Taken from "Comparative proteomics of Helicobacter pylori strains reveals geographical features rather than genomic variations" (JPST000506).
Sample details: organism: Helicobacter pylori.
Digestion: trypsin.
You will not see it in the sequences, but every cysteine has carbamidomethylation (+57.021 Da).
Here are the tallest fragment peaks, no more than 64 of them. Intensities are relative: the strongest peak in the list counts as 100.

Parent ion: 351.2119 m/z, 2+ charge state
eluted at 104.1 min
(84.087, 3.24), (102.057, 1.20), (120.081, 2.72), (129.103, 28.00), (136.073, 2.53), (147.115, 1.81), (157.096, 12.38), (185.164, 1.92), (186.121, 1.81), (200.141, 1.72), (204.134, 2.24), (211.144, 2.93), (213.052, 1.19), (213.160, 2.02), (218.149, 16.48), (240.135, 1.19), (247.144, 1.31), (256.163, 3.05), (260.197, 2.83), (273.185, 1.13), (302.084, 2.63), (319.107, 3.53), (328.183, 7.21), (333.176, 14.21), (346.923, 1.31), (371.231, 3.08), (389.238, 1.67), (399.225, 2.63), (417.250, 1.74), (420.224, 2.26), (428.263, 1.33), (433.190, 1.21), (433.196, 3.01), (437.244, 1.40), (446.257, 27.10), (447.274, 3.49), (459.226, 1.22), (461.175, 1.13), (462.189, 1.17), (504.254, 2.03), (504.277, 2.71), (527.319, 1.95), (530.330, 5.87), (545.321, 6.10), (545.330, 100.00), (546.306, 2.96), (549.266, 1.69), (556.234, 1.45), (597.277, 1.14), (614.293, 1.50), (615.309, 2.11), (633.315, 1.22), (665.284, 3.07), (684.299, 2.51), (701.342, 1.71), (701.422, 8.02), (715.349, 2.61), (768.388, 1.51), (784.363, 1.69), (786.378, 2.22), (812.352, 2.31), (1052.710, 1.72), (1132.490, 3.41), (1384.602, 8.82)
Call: GVVLDAK 98%
Modifications: none
Calculated mass: 700.4119 Da
Mass error: -3.8 ppm
Share of listed intensity explained: 63%
Backbone bonds with an ion: 5 of 6
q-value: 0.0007
Peak assignments: {"545.330": "y5", "129.103": "a2", "446.257": "y4", "218.149": "y2", "333.176": "y3", "157.096": "b2", "328.183": "int. VLD", "256.163": "b3", "213.160": "int. VL", "527.319": "y5-H2O", "185.164": "int. VL-CO", "147.115": "y1"}